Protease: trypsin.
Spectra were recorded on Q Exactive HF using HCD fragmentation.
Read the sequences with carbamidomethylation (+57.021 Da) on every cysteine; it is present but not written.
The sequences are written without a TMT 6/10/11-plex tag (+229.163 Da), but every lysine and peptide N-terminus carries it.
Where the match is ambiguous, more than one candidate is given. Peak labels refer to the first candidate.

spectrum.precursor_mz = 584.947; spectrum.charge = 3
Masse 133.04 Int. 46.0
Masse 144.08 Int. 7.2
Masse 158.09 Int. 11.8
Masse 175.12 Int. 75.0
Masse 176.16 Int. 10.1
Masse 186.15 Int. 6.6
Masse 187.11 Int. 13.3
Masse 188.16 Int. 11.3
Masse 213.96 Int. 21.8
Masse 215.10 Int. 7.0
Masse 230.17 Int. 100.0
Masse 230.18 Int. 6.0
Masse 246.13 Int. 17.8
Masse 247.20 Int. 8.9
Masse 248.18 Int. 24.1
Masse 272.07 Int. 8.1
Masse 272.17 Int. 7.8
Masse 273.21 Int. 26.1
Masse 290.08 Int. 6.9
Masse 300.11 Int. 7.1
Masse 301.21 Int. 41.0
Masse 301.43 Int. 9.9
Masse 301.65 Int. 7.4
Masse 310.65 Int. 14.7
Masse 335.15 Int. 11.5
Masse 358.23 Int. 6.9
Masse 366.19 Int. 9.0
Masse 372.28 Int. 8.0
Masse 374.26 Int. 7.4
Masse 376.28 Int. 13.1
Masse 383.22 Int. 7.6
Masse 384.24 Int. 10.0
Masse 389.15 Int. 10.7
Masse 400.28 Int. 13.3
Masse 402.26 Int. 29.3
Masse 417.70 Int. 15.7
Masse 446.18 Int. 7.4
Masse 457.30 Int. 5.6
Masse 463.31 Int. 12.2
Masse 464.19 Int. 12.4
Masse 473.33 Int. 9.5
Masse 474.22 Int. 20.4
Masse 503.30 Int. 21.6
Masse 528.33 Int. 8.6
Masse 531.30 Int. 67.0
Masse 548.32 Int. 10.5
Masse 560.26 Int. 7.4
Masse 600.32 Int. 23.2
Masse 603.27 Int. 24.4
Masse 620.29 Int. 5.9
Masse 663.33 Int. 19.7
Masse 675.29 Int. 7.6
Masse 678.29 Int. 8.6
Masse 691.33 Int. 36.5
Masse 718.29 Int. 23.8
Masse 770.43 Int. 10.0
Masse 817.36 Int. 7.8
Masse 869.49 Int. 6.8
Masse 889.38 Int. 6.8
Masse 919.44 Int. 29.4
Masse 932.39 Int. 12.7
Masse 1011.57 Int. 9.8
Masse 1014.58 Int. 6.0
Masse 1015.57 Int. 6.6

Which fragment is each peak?
175.12: y(1), 246.13: y(3)^2, 620.29: y(4), 310.65: y(4)^2, 417.70: y(6)^2, 301.21: b(1), 402.26: b(2), 531.30: b(3), 691.33: b(4), 919.44: b(6), 158.09: y(1)-NH3, 474.22: y(3)-NH3, 603.27: y(4)-NH3, 301.65: y(4)-H2O^2, 718.29: y(5)-NH3, 817.36: y(6)-NH3, 932.39: y(7)-NH3, 384.24: b(2)-H2O, 273.21: a(1), 374.26: a(2), 503.30: a(3), 663.33: a(4), 187.11: internal DV-CO, 215.10: internal DV, 272.07: internal EC-H2O, 290.08: internal EC, 389.15: internal CLD, 446.18: internal ECR, 133.04: imm C(cam), 230.17: intact tag

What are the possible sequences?
ATECLDVDECRR, probability 0.99

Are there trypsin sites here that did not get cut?
n = 1; after R11.

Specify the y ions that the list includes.
y1, y3, y4 and y6.

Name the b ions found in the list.
b1, b2, b3, b4 and b6.

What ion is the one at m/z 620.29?
m/z 620.29 is identified as y(4), representing the last 4 residues (ECRR), charge 1+.